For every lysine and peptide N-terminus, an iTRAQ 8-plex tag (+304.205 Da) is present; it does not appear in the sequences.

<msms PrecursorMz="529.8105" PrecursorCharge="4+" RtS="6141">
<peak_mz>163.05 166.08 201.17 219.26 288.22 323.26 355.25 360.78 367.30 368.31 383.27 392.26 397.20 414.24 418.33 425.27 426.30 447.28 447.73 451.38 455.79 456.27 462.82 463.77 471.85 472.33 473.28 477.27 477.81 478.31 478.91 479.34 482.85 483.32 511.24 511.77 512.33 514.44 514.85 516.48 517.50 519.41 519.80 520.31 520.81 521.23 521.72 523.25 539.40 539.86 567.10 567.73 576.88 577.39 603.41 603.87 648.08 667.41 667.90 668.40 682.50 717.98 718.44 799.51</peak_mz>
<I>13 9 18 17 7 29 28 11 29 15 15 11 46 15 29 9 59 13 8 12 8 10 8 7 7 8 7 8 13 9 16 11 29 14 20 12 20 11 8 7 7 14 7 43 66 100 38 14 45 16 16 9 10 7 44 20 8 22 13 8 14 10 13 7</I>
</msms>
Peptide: LTYTQQLEDLKR, confident, 99%
Modifications: only the fixed ones
Calculated mass: 2115.2149 Da
Precursor error: -1.0 ppm
Matched intensity: 20%
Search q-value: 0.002
Matched peaks: 418.33 -> b_1; 519.41 -> b_2; 520.31 -> b_6++; 539.40 -> y_6++; 576.88 -> b_7++; 603.41 -> y_7++; 667.41 -> y_8++; 682.50 -> b_3; 717.98 -> y_9++; 799.51 -> y_10++

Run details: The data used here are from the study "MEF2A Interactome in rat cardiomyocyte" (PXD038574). Source species: Rattus norvegicus. The peptides come from proteins digested with trypsin. The peptide ions were fragmented by CID; the mass spectrometer was Orbitrap Fusion. Low-resolution MS/MS; allow 0.5 m/z on fragment masses.